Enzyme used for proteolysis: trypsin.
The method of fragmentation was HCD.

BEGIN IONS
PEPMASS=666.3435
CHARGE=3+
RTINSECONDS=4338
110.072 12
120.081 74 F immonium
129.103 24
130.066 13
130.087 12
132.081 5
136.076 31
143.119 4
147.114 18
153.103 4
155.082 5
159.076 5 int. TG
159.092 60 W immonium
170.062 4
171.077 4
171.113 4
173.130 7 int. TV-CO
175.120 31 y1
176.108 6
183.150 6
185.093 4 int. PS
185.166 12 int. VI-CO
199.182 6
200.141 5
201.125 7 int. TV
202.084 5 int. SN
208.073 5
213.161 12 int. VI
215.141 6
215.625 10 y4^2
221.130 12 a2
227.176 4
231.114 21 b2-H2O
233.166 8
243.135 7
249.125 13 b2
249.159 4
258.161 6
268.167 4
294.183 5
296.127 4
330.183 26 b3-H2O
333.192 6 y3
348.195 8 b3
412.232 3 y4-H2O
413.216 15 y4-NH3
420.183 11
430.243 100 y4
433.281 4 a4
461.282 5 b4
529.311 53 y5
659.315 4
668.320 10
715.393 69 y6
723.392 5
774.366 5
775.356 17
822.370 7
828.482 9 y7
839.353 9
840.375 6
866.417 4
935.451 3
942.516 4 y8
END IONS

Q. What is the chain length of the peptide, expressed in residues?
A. Length: 18 residues.

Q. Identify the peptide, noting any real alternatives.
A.
1) FTVIFDTGSSNLWVPSAR - 0.99

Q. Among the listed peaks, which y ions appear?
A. y1, y3, y4, y5, y6, y7 and y8.

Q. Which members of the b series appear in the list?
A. b2, b3 and b4.

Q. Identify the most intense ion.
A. Assignment for m/z 430.243: y4, i.e. the last 4 residues (PSAR), charge 1+.

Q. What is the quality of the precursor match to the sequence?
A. The calculated m/z is 666.3424, so the error is +1.6 ppm.